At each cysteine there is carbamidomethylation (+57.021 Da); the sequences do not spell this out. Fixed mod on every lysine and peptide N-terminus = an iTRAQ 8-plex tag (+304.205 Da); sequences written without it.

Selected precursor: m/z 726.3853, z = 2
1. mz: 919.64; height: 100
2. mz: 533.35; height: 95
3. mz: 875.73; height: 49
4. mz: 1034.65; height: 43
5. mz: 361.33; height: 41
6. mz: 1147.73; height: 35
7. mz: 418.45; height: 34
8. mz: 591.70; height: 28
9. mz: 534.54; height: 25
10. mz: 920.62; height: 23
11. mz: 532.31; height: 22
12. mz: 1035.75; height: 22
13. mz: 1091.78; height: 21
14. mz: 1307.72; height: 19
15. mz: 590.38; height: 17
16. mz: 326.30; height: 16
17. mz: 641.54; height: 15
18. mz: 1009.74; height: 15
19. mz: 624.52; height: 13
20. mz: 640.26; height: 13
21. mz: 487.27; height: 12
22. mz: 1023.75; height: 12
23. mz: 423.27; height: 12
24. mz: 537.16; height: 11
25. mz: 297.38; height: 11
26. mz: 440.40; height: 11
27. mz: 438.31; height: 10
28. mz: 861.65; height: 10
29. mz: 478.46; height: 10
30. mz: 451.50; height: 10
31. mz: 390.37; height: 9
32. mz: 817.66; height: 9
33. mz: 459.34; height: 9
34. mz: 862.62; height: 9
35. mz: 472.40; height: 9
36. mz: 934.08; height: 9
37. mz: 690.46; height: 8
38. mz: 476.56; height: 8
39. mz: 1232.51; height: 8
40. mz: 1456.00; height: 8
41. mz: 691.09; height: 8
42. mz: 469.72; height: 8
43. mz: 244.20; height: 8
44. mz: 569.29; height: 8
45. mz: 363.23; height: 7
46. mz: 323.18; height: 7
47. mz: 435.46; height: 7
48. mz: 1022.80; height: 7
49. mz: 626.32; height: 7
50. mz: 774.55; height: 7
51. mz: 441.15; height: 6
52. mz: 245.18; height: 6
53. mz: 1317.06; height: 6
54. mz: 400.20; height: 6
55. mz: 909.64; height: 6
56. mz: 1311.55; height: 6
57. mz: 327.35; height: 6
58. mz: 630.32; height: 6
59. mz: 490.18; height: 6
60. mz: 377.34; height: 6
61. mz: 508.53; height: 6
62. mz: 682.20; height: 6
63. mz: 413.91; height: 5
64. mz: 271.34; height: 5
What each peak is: [(361.33, "y3 +GER"), (862.62, "y8"), (919.64, "y9 +G"), (1034.65, "y10 +N[Deamidated]"), (418.45, "b1 +L"), (533.35, "b2 +N[Deamidated]"), (590.38, "b3 +G"), (875.73, "b6 +SVV"), (1091.78, "b8 +TD"), (459.34, "y4-NH3"), (451.50, "y9-H2O(2+)"), (390.37, "a1"), (534.54, "b2 isotope"), (920.62, "y9 isotope"), (1035.75, "y10 isotope")]
Leading candidate: LN[Deamidated]GSVVTDGER
Conf.: confident, 98%
PTMs: deamidation on N2; Formula: C53[13C]7H102N17[15N]O23; Calculated mass: 1450.7570 Da; Intensity explained: 51%; Bonds covered: 5 of 10; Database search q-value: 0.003; Precursor neutral mass: 1450.756 Da; Stretches of unproven order: S4-V6, T7-D8, G9-R11

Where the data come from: Species sampled: Rattus rattus. Experimental condition: material: INS-1E insulinoma cells; strain: INS-1E. Enzyme: trypsin. Note that the data were acquired on LTQ Orbitrap Velos with CID fragmentation. Fragments were measured at unit resolution, so match them within 0.5 m/z.